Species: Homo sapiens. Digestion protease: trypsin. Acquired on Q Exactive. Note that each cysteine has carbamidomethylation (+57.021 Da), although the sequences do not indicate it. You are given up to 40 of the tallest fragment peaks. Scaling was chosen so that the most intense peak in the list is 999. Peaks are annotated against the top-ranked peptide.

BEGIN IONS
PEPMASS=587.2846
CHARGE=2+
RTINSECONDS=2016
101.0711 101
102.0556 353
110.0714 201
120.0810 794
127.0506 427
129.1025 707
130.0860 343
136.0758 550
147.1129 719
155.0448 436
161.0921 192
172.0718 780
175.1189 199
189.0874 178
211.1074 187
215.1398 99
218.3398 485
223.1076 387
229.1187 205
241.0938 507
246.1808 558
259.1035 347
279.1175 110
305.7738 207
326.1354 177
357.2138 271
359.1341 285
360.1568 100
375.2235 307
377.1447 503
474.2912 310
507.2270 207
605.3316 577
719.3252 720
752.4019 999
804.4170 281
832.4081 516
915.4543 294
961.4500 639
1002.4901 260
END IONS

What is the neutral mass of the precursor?
It is 1172.555 Da, since (m/z − 1.00728) × 2 gives that value.

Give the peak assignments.
147.1129 → y_1
246.1808 → y_2
375.2235 → y_3
474.2912 → y_4
605.3316 → y_5
752.4019 → y_6
1002.4901 → y_8
172.0718 → b_2
259.1035 → b_3
129.1025 → y_1-H2O
130.0860 → y_1-NH3
357.2138 → y_3-H2O
155.0448 → b_2-NH3
241.0938 → b_3-H2O
211.1074 → VE-H2O internal
229.1187 → VE internal
279.1175 → FM internal
360.1568 → MVE internal
507.2270 → FMVE internal
102.0556 → immonium E
120.0810 → immonium F
136.0758 → immonium Y

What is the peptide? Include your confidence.
GNSYFMVEVK
Probability: 99%

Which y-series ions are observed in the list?
y1, y2, y3, y4, y5, y6 and y8.

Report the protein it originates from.
Beta-Ala-His dipeptidase (CNDP1, Q96KN2), residues 245 to 254.

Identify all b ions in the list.
b2 and b3.

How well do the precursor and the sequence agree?
The m/z should be 587.2841 in theory, so the error is +0.9 ppm.